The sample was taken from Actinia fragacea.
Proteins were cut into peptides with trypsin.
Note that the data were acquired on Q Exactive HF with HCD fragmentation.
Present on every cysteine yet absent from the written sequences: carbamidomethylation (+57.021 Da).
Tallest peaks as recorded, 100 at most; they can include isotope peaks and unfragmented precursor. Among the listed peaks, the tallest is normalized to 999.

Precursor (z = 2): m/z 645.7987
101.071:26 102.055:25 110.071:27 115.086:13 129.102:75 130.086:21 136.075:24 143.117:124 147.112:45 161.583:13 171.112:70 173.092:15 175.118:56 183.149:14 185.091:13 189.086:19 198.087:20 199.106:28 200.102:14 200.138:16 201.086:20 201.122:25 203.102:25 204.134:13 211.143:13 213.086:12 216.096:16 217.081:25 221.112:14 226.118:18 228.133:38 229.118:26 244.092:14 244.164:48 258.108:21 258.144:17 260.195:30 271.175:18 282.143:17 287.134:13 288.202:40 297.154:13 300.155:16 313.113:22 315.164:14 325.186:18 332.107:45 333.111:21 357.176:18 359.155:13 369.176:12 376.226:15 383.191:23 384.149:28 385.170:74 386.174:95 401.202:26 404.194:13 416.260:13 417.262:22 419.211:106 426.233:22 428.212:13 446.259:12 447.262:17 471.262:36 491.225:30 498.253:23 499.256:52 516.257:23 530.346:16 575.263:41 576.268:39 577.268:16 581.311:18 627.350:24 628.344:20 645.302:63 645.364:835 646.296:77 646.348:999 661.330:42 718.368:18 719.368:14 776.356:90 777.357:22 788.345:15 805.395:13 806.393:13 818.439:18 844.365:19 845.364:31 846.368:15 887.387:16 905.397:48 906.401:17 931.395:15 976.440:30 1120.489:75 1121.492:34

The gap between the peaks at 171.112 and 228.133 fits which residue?
They sit 57.021 apart, and that matches glycine (G) (residue mass 57.021).

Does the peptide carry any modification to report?
Yes, report deamidation on N7.

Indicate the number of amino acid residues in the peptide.
13 amino acid residues.

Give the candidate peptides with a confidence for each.
AVGSAEN(+0.98)GLSCPK, 0.99

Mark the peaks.
immonium E 102.055, y1-H2O 129.102, y1-NH3 130.086, a2 143.117, y1 147.112, b2 171.112, internal GSA-H2O 198.087, a3 200.138, internal GSA 216.096, b3 228.133, y2 244.164, internal GLS 258.144, b4-H2O 297.154, b4 315.164, y3 404.194, y4 491.225, y6 661.330, y7 776.356, y7 isotope 777.357, y8-H2O 887.387, y8 905.397, y8 isotope 906.401, y9 976.440, y11 1120.489, y11 isotope 1121.492

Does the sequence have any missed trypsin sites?
No missed cleavages.

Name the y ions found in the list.
y1, y2, y3, y4, y6, y7, y8, y9 and y11.

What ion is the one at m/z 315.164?
mz=315.164; ion=b4; description=the first 4 residues (AVGS), charge 1+